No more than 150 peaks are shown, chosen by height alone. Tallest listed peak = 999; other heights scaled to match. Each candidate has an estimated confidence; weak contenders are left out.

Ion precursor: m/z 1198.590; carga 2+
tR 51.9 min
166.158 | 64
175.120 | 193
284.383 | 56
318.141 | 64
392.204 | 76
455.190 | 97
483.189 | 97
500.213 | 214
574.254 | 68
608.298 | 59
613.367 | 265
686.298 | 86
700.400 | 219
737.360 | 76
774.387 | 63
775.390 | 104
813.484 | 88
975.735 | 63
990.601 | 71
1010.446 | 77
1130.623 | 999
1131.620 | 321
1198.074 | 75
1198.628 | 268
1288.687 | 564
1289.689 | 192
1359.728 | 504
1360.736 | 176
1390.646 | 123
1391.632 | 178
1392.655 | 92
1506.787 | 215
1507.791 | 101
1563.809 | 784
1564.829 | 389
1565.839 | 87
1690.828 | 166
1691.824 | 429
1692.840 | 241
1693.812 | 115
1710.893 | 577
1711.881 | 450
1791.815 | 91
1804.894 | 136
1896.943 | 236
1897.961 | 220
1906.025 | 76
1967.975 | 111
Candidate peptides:
1. GDQQAWFGFAGTPGYLSPEVLR	high, 99%
Formula: C111H158N28O32
Backbone bonds with an ion: 12 of 21
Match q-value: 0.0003
Precursor neutral mass: 2395.165 Da
Peptide ends: one end was not made by the enzyme
Assignments:
| m/z | ion |
|---|---|
| 175.120 | y1+ |
| 483.189 | b5-NH3+ |
| 500.213 | b5+ |
| 613.367 | y5+ |
| 686.298 | b6+ |
| 700.400 | y6+ |
| 813.484 | y7+ |
| 1130.623 | y10+ |
| 1131.620 | y10+ isotope |
| 1288.687 | y12+ |
| 1289.689 | y12+ isotope |
| 1359.728 | y13+ |
| 1360.736 | y13+ isotope |
| 1506.787 | y14+ |
| 1507.791 | y14+ isotope |
| 1563.809 | y15+ |
| 1710.893 | y16+ |
| 1896.943 | y17+ |
| 1897.961 | y17+ isotope |
| 1967.975 | y18+ |

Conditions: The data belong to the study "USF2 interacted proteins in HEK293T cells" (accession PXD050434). The sample analysed here came from Homo sapiens. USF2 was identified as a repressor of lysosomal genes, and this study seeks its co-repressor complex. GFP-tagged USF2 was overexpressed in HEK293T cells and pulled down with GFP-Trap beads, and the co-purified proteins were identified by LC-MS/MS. Sample conditions: strain: HEK293T; material: cells; genotype: overexpression of GFP-USF2; treatment: GFP-Trap pull-down (bait GFP-USF2); extract: GFP-Trap eluate. Cleaved with trypsin. Spectra were acquired by HCD fragmentation; the instrument was Orbitrap Exploris 240.